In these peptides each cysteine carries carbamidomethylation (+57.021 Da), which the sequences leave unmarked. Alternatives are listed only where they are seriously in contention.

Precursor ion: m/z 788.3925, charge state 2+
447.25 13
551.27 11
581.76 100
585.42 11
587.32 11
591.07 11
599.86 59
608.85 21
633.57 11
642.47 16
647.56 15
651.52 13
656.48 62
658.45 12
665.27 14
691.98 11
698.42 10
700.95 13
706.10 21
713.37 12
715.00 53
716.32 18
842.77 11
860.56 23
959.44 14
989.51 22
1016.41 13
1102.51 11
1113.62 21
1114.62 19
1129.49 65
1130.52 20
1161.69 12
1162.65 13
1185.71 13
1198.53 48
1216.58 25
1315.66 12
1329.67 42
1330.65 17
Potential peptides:
1. SAADELEKDGISLVE | 99%
Mods: none; Share of listed intensity explained: 45%; Backbone bonds with an ion: 9 of 14; From protein: Putative protein disulfide-isomerase C1F5.02 (SPAC1F5.02, Q10057); Neutral mass: 1574.770 Da; Order not fixed by the main ion series: S1-E5, K8-D9
Ion assignments:
ion	m/z
b11	1129.49
b14++	715.00
b12-H2O	1198.53
b13	1329.67
b12	1216.58
y8	860.56
y9	989.51
b12++	608.85
b11 isotope	1130.52
b7	716.32
b13 isotope	1330.65
b9	959.44
y4	447.25
b10	1016.41
y10	1102.51
b6	587.32

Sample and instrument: Source species: Schizosaccharomyces pombe OY26. For digestion, Glu-C was used. Acquisition: CID on LTQ Orbitrap Elite. Fragment masses are of low resolution, good to about 0.5 m/z.